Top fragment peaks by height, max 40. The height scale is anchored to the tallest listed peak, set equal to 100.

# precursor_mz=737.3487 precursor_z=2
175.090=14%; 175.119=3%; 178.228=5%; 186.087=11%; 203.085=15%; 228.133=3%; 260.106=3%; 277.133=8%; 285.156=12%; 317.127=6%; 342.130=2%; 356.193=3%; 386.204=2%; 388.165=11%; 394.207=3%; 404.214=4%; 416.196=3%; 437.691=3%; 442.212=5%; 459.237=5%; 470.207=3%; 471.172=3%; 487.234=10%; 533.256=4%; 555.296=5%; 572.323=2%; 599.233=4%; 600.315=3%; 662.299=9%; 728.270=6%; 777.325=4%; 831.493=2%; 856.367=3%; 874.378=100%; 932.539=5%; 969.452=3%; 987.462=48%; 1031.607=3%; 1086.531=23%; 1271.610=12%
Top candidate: AMGQVLPDEEQEK
Match confidence: 99%
Chemical formula: C61H100N16O24S
Theoretical neutral mass: 1472.6817 Da
Error: +0.8 ppm
Bond coverage: 9 of 12
Neutral mass: 1472.683 Da
Peak identities: a2 (175.090), internal GQ (186.087), b2 (203.085), internal QV (228.133), b3 (260.106), internal GQV (285.156), internal MGQ (317.127), internal PDE (342.130), y3-H2O (386.204), b4 (388.165), y3 (404.214), internal MGQV (416.196), y7 2+ (437.691), a5 (459.237), b5-NH3 (470.207), internal PDEE (471.172), b5 (487.234), y4 (533.256), a6 (572.323), internal PDEEQ (599.233), b6 (600.315), y5 (662.299), internal PDEEQE (728.270), y6 (777.325), y7-H2O (856.367), y7 (874.378), y8-H2O (969.452), y8 (987.462), y9 (1086.531), y11 (1271.610)

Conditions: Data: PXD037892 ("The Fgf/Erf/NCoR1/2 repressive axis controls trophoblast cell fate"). Sample: Mus musculus. The sample: strain: TSGFP trophoblast stem cell line; material: trophoblast stem cells; genotype: Tbl1x-3xFlag overexpression; treatment: PD0325901; dose: 3 µM; extract: anti-FLAG co-immunoprecipitation of nuclear extract, on-bead digest; method: Orbitrap Fusion Lumos. Cleavage enzyme: trypsin. Note that fragmentation was by HCD.